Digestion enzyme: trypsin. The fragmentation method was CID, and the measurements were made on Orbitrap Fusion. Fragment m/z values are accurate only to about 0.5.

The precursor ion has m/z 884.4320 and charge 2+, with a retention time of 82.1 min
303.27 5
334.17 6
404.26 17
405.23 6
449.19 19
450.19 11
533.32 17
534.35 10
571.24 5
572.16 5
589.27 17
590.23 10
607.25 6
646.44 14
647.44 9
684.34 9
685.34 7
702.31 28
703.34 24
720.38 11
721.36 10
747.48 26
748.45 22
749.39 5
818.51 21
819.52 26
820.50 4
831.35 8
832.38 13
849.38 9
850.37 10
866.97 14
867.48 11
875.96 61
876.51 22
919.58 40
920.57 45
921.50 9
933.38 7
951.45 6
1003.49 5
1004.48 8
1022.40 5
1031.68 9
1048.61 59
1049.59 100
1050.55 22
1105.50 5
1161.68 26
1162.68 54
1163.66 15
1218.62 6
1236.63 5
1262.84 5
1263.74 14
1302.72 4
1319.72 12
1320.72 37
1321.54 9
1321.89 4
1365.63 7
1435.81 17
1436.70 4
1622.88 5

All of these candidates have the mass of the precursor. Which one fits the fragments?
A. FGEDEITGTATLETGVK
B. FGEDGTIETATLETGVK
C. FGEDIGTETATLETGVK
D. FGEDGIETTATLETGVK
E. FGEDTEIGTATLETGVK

Best fit: B

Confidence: 99%
What each peak is: y3 (303.27), b3 (334.17), y4 (404.26), y4 isotope (405.23), b4 (449.19), y5 (533.32), b6-18 (589.27), b6 (607.25), y6 (646.44), b7-18 (702.31), b7 (720.38), y7 (747.48), y8 (818.51), b8-18 (831.35), b8 (849.38), y9 (919.58), b9-17 (933.38), b10-18 (1003.49), y10 (1048.61), b11-17 (1105.50), y11 (1161.68), b12-17 (1218.62), y12 (1262.84), y13-17 (1302.72), y13 (1319.72)